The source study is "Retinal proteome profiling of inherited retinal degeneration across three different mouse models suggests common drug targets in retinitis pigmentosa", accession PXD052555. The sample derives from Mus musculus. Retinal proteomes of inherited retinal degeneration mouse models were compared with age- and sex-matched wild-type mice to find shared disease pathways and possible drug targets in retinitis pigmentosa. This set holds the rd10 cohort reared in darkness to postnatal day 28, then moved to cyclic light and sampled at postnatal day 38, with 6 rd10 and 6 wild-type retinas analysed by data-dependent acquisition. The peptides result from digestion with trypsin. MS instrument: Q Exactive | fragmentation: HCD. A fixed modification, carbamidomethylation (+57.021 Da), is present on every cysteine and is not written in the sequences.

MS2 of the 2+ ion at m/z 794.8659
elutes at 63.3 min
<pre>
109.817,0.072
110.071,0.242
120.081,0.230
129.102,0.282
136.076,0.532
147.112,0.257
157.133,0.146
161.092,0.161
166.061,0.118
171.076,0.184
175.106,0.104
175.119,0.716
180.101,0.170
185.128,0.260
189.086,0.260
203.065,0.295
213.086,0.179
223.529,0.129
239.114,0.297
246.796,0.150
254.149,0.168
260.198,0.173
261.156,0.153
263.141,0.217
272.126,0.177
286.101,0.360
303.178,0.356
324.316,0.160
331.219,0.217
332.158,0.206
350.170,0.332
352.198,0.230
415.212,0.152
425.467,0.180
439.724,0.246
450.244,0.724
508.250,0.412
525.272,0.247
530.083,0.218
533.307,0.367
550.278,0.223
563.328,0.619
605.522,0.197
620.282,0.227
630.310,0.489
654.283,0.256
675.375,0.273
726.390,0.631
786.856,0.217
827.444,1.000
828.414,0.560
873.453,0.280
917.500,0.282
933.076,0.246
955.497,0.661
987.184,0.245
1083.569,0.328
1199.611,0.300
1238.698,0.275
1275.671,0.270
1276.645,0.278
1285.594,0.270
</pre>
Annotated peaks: 175.119 = y1 +R, 303.178 = y2 +Q, 450.244 = y3 +F, 563.328 = y4 +L, 726.390 = y5 +Y, 827.444 = y6 +T, 955.497 = y7 +Q, 189.086 = b2 +TS, 171.076 = b2-H2O, 286.101 = b3-H2O, 161.092 = a2, 525.272 = internal TYLF, 120.081 = imm. F, 136.076 = imm. Y
Candidate: TSDSDQQTYLFQR
Reliability: very high, 99%
Lower-ranked matches: none
Mass error: +0.5 ppm
Cleavages seen: 8 of 12
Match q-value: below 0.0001
Measured neutral mass: 1587.717 Da